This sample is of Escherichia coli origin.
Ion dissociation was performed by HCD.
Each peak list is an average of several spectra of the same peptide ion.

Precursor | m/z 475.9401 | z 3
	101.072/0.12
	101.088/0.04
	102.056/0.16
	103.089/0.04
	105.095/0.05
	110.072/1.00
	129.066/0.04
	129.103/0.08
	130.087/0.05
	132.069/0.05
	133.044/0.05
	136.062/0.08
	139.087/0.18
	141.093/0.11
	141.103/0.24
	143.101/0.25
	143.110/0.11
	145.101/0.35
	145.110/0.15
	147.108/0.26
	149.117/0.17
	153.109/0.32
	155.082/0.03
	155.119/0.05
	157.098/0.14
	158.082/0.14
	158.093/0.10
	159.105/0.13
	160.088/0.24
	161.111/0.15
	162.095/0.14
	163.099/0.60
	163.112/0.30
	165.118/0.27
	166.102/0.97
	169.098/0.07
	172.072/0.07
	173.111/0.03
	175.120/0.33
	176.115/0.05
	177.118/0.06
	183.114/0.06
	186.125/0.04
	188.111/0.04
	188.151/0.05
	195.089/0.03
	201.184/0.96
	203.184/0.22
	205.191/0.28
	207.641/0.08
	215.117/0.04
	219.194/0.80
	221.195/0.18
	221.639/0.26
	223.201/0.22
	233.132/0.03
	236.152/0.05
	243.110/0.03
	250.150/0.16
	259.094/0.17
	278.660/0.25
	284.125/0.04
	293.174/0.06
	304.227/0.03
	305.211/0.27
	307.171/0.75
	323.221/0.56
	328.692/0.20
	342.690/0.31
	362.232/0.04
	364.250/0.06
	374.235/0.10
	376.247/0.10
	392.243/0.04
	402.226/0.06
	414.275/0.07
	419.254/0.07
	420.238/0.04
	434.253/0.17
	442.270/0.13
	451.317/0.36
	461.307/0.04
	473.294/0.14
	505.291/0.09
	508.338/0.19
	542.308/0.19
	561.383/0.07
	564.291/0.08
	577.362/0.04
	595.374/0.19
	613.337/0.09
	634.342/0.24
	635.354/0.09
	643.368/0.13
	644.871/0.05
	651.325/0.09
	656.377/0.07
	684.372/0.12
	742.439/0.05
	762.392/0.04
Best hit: (itraq8)-HGGGAFSGK(itraq8) (0.99)
Chemical formula: C49[13C]14H100N18[15N]2O17
Intensity explained: 26%
Cleavages seen: 8 of 8
Species: Escherichia coli
Labelled peaks: 110.072 is Imm-H, 172.072 is int(GGG), 221.639 is b1²⁺, 243.110 is int(GGGA), 250.150 is b2²⁺, 278.660 is b3²⁺, 305.211 is intact tag, 307.171 is b4²⁺, 342.690 is b5²⁺, 414.275 is a1, 442.270 is b1, 451.317 is y1, 508.338 is y2, 577.362 is y3-H2O, 595.374 is y3, 613.337 is b4, 656.377 is a5, 684.372 is b5, 742.439 is y4